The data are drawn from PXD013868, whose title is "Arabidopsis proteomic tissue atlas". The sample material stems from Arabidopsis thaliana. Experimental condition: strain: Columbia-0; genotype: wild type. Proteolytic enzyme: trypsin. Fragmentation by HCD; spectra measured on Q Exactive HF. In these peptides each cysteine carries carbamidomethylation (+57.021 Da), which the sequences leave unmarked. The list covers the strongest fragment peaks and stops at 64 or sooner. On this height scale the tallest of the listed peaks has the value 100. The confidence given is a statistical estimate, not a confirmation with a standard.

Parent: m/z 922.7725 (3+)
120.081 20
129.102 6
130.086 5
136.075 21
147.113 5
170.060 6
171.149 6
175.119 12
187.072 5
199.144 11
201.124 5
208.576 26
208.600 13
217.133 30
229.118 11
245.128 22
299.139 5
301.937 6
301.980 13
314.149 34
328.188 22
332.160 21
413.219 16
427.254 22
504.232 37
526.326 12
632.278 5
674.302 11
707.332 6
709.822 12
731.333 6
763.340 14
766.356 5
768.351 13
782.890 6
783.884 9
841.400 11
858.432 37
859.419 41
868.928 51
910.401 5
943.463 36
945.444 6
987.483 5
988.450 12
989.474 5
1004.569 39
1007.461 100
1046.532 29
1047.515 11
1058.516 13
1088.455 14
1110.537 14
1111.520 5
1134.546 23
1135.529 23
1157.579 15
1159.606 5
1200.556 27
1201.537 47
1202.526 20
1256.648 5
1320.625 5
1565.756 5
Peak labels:
- 147.113: y1 +K
- 858.432: y8
- 987.483: y9 +E
- 1134.546: y10 +F
- 783.884: y14++
- 868.928: y16++ +GI
- 1200.556: b11
- 766.356: b14++ +PFS
- 129.102: y1-H2O
- 130.086: y1-NH3
- 841.400: y8-NH3
- 314.149: int. PFS-H2O
- 332.160: int. PFS
- 120.081: imm F
- 136.075: imm Y
Plausible peptides: {"YDAVVHCANGIPFSTFEPNLSENGK": "90%"}
Formula: C122H180N32O40S | Mass error: +7.3 ppm | Explained intensity: 26% | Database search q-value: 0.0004